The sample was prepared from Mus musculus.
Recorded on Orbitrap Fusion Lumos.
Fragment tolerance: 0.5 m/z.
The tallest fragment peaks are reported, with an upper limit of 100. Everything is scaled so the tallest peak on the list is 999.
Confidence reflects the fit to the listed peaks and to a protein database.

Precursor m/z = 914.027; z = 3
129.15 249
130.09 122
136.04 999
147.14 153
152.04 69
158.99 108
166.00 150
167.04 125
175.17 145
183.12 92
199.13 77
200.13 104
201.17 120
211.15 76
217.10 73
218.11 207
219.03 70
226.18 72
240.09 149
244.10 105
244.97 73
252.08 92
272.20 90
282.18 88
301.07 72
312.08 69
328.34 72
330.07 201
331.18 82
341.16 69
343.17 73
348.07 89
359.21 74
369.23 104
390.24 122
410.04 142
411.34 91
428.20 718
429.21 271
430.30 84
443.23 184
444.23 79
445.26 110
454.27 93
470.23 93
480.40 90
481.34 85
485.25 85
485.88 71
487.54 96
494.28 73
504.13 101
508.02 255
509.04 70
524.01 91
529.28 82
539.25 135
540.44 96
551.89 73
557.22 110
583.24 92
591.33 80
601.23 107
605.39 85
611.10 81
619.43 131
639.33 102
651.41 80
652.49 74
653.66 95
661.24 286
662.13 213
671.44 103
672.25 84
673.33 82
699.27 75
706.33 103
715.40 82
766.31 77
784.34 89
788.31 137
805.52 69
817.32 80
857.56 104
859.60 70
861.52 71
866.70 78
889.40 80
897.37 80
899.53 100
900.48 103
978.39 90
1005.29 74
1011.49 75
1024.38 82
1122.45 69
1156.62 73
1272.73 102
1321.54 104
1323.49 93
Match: EKSSDDT(ph)T(ph)DAQMDEQDLNEPLAK
Reliability: 50%
Could also be: EKS(ph)SDDTT(ph)DAQMDEQDLNEPLAK, 15%; EKSS(ph)DDTT(ph)DAQMDEQDLNEPLAK, 15%; EKS(ph)SDDT(ph)TDAQMDEQDLNEPLAK, 5%
Observed mass: 2739.059 Da
Assigned peaks for the leading candidate: 428.20 = y4; 429.21 = y4 iso1; 218.11 = y2; 147.14 = y1; 166.00 = y3^2+; 240.09 = b2-H2O; 539.25 = y5-H2O; 557.22 = y5; 900.48 = y16-H3PO4^2+; 671.44 = y6; 899.53 = y8; 784.34 = y7; 331.18 = y3